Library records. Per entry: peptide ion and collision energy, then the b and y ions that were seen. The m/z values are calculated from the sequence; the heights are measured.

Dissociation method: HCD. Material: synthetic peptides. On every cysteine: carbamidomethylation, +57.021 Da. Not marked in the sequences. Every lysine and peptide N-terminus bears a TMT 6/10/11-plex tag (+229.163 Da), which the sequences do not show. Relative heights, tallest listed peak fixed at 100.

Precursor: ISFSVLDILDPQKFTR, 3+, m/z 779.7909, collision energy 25
175.12: 1.0 y1
343.25: 3.0 b1
503.31: 100.0 y6 2+
560.82: 1.0 y7 2+
664.39: 1.0 b4
673.90: 15.0 y9 2+
763.46: 3.0 b5
876.54: 1.0 b6
991.57: 12.0 b7
998.06: 3.0 y15 2+
1005.60: 3.0 y6
1082.13: 1.0 b15 2+
1104.65: 2.0 b8
1120.63: 1.0 y7
1332.76: 27.0 b10

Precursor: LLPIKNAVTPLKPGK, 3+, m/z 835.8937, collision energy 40
343.25: 78.0 b1
376.28: 20.0 y1
433.30: 7.0 y2
444.31: 7.0 y4 2+
456.34: 60.0 b2
512.37: 6.0 b5 2+
530.35: 100.0 y3
549.38: 20.0 y6 2+
553.39: 5.0 b3
569.39: 24.0 b6 2+
599.90: 6.0 y7 2+
604.91: 29.0 b7 2+
654.44: 19.0 b8 2+
666.48: 7.0 b4
684.95: 1.0 y9 2+
704.97: 11.0 b9 2+
741.97: 1.0 y10 2+
753.49: 11.0 b10 2+
810.04: 2.0 b11 2+
887.61: 15.0 y4
920.60: 4.0 y11 2+
977.15: 1.0 y12 2+
988.67: 7.0 b12 2+
1000.69: 4.0 y5
1023.73: 6.0 b5
1025.67: 18.0 y13 2+
1082.21: 4.0 y14 2+
1097.74: 38.0 y6
1137.78: 8.0 b6
1198.79: 13.0 y7
1208.81: 9.0 b7
1297.86: 4.0 y8
1307.88: 7.0 b8
1368.90: 3.0 y9
1408.93: 6.0 b9
1482.94: 3.0 y10
1619.07: 2.0 b11

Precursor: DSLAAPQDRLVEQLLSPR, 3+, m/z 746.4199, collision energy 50
175.12: 47.0 y1
272.17: 27.0 y2
345.20: 47.0 b1
359.20: 11.0 y3
432.23: 67.0 b2
472.29: 9.0 y4
545.31: 83.0 b3
585.37: 7.0 y5
592.32: 10.0 b9 2+
605.87: 3.0 y10 2+
616.35: 100.0 b4
648.86: 3.0 b10 2+
687.39: 55.0 b5
698.39: 5.0 b11 2+
713.43: 12.0 y6
762.91: 10.0 b12 2+
811.45: 2.0 y14 2+
826.94: 4.0 b13 2+
842.47: 10.0 y7
941.54: 10.0 y8
1027.53: 5.0 b8
1054.63: 8.0 y9

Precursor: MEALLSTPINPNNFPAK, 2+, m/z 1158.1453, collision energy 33
361.21: 12.0 b1
376.28: 25.0 y1
447.31: 2.0 y2
490.25: 27.0 b2
544.37: 100.0 y3
561.29: 37.0 b3
670.88: 3.0 y10 2+
674.37: 63.0 b4
691.43: 23.0 y4
721.40: 1.0 y11 2+
787.46: 59.0 b5
805.48: 10.0 y5
874.49: 35.0 b6
913.52: 6.0 y15 2+
919.52: 4.0 y6
975.54: 32.0 b7
1016.57: 54.0 y7
1072.59: 1.0 b8
1130.62: 17.0 y8
1185.68: 13.0 b9
1243.70: 2.0 y9
1299.72: 18.0 b10
1340.75: 37.0 y10
1441.80: 6.0 y11
1510.81: 2.0 b12
1528.83: 9.0 y12
1624.86: 3.0 b13
1641.92: 4.0 y13
1755.00: 1.0 y14
1771.93: 3.0 b14

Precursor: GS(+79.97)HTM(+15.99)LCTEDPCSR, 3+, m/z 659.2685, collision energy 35
175.12: 15.0 y1
260.12: 2.0 y4 2+
262.15: 3.0 y2
287.19: 1.0 b1
296.13: 5.0 b3 2+
346.65: 9.0 b4 2+
420.17: 17.0 b5 2+
422.18: 1.0 y3
476.71: 6.0 b6 2+
512.69: 2.0 y8 2+
519.23: 100.0 y4
556.73: 2.0 b7 2+
634.26: 9.0 y5
729.29: 1.0 b10 2+
763.30: 8.0 y6
864.35: 18.0 y7
1024.38: 15.0 y8
1137.47: 8.0 y9